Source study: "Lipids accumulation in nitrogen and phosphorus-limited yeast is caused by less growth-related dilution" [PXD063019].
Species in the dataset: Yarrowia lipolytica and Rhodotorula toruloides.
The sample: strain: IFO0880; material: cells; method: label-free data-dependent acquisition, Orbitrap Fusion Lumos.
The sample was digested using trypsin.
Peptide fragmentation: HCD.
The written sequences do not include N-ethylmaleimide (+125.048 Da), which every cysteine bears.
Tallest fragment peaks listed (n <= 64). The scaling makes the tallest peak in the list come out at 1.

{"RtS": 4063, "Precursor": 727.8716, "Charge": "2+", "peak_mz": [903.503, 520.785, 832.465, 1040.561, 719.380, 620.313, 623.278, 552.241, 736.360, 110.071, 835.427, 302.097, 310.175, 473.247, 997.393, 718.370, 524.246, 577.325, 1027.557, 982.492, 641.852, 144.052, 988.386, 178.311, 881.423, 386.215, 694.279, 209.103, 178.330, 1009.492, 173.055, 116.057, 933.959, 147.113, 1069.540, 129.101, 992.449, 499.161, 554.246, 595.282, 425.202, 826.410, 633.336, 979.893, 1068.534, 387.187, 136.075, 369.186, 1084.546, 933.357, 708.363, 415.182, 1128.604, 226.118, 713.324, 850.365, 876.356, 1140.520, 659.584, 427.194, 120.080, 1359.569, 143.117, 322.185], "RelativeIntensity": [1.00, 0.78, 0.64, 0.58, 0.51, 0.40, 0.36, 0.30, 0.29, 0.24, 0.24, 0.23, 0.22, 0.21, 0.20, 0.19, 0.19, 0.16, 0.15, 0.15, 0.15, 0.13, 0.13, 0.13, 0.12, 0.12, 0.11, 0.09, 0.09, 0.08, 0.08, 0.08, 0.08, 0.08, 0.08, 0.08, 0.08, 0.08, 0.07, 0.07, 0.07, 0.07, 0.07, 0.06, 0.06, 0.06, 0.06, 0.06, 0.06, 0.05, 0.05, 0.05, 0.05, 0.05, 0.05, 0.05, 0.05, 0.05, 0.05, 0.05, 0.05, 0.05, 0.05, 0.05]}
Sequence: GDEIHALVFSPNR - very high, 99%
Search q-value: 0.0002
Measured neutral mass: 1453.729 Da
Specificity: one end was not made by the enzyme
Order taken from the database: G1-D2, P11-R13
Ions assigned: y3+ (386.215) | y4+ (473.247) | y5+ (620.313) | y6+ (719.380) | y7+ (832.465) | y8+ (903.503) | y9+ (1040.561) | y9++ (520.785) | y10++ (577.325) | y11++ (641.852) | b2+ (173.055) | b3+ (302.097) | b4+ (415.182) | b5+ (552.241) | b6+ (623.278) | b7+ (736.360) | b8+ (835.427) | b9+ (982.492) | b10+ (1069.540) | y3-NH3+ (369.186) | y11-NH3++ (633.336) | a4+ (387.187) | a5+ (524.246) | a6+ (595.282) | a7+ (708.363) | int(HA) (209.103) | int(IHA) (322.185) | immonium H (110.071) | immonium F (120.080)